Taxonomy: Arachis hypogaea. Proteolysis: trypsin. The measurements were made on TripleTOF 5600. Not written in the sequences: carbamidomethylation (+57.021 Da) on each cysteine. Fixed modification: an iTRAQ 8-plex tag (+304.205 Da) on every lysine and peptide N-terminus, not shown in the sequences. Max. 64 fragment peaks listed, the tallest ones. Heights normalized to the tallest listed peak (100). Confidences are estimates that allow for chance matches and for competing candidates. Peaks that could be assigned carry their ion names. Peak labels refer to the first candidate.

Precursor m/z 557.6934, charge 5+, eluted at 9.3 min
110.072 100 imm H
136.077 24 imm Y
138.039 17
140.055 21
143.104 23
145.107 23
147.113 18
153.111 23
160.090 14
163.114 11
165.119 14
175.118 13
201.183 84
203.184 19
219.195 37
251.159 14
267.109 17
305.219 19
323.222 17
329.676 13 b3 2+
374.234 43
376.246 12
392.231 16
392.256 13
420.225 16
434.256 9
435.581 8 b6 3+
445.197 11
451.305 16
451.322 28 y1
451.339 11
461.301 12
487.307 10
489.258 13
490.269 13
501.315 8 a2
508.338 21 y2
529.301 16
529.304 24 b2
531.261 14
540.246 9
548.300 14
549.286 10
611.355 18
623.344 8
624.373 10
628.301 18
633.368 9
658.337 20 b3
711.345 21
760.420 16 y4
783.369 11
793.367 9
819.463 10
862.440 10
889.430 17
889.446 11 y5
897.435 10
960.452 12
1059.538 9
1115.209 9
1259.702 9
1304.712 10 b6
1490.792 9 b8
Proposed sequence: SHEVKDEGYEIEHDGK
Confidence: strong, 90%
Mods: only the fixed ones | Elemental formula: C100[13C]21H190N31[15N]3O40 | Precursor mass error: -6.7 ppm | Intensity explained: 26% | Bond coverage: 8 of 15 | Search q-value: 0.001 | Residues the ladder does not order: S1-H2, V4-D6, E7-G8, Y9-I11, H13-D14